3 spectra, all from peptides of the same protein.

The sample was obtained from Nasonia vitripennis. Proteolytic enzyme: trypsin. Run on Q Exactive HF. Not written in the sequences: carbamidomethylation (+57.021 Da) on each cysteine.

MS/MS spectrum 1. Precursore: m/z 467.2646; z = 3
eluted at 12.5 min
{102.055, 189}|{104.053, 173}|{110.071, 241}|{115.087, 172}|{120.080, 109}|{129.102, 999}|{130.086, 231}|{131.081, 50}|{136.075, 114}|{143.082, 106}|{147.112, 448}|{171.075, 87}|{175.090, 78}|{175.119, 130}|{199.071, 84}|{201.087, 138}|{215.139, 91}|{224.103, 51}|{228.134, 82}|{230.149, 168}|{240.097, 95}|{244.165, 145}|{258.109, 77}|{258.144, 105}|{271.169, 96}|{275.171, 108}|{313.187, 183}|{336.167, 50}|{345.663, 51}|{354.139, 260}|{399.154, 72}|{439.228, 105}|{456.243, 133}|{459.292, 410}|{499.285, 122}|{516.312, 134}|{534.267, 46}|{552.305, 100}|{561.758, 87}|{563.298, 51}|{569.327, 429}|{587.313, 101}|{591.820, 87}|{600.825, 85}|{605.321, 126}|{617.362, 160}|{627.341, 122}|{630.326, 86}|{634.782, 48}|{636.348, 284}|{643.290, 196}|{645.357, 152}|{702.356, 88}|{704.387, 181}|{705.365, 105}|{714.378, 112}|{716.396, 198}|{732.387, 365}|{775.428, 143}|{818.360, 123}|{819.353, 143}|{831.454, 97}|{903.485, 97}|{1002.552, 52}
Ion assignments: imm E = 102.055; y1-H2O+ = 129.102; y1-NH3+ = 130.086; y1+ = 147.112; b2+ = 230.149; internal PSK = 313.187; b4+ = 456.243; y4+ = 459.292; b5-NH3+ = 552.305; b11++ = 563.298; b5+ = 569.327; y6+ = 617.362; b12++ = 627.341; y12++ = 636.348; y7-H2O+ = 714.378; y7+ = 732.387; y8+ = 831.454
Best hit: KTEPIVDGTPSKK [98%]

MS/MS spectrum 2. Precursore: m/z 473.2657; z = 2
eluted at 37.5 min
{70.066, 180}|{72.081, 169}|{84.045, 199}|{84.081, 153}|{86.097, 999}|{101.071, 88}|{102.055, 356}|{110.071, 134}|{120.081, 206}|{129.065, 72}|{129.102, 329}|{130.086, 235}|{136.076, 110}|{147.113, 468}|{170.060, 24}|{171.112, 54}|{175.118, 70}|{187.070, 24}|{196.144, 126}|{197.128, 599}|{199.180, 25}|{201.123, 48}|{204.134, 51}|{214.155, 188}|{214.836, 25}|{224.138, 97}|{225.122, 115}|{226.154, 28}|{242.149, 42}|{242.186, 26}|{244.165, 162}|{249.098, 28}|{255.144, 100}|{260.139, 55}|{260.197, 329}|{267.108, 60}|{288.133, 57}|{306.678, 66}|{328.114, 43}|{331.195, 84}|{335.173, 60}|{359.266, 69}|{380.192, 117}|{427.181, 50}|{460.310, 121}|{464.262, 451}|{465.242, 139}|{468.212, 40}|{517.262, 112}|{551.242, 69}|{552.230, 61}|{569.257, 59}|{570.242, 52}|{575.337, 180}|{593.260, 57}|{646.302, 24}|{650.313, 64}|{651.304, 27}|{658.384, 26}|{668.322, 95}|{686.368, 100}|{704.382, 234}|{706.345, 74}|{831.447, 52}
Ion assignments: imm V = 72.081; imm E-H2O = 84.045; imm K-NH3 = 84.081; imm L/I = 86.097; a1+ = 101.071; imm E = 102.055; y1-H2O+ = 129.102; y1-NH3+ = 130.086; y1+ = 147.113; internal TV = 201.123; a2+ = 214.155; b2-H2O+ = 224.138; b2-NH3+ = 225.122; b2+ = 242.149; y2-H2O+ = 242.186; y2+ = 260.197; y3+ = 359.266; y4+ = 460.310; parent-H2O++ = 464.262; b4-H2O+ = 468.212; b5-H2O+ = 569.257; b5-NH3+ = 570.242; y5+ = 575.337; b6-H2O+ = 668.322; y6-H2O+ = 686.368; y6+ = 704.382
Best hit: QLEDTVLK [99%]
Apparently also in the isolation window: LEHLFEEGESPK (3+, m/z 472.23): y2+ = 244.165; y3+ = 331.195; b3+ = 380.192; y5+ = 517.262; y6+ = 646.302

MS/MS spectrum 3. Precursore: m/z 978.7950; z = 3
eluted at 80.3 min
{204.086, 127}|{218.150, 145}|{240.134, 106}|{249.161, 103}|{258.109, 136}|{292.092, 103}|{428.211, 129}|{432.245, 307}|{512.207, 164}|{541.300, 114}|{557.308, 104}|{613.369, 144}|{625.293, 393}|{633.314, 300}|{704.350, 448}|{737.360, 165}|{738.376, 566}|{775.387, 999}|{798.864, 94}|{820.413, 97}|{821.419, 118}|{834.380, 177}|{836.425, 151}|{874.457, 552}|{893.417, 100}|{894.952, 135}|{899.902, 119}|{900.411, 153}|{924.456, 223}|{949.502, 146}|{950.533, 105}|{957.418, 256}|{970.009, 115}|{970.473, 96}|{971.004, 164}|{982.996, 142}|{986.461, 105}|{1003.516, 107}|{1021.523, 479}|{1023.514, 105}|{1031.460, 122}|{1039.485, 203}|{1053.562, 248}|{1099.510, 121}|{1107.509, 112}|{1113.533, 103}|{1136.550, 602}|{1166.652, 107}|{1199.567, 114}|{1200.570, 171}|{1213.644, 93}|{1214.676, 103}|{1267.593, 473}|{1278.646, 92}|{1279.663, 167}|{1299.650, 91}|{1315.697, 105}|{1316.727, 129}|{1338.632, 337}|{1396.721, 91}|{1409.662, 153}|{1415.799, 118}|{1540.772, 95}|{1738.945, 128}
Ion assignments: b5+ = 512.207; b6+ = 625.293; y5+ = 633.314; y6+ = 704.350; b7+ = 738.376; y7+ = 775.387; b14++ = 798.864; b15++ = 834.380; y8+ = 874.457; b16++ = 899.902; b16++ M+1 = 900.411; b8+ = 924.456; b17++ = 957.418; y9+ = 1021.523; b9+ = 1039.485; y10+ = 1136.550; y11+ = 1267.593; y12+ = 1338.632; y13+ = 1409.662
Best hit: SATDHLIWDKDDQAAMDFVAACANIR [90%]

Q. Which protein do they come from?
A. SUMO-activating enzyme subunit (A0A7M7PYL7).

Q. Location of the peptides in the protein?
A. SATDHLIWDKDDQAAMDFVAACANIR (338-363), QLEDTVLK (465-472), KTEPIVDGTPSKK (598-610).

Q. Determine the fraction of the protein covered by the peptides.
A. Residues covered: 47; residues in the protein: 675; coverage: 7%.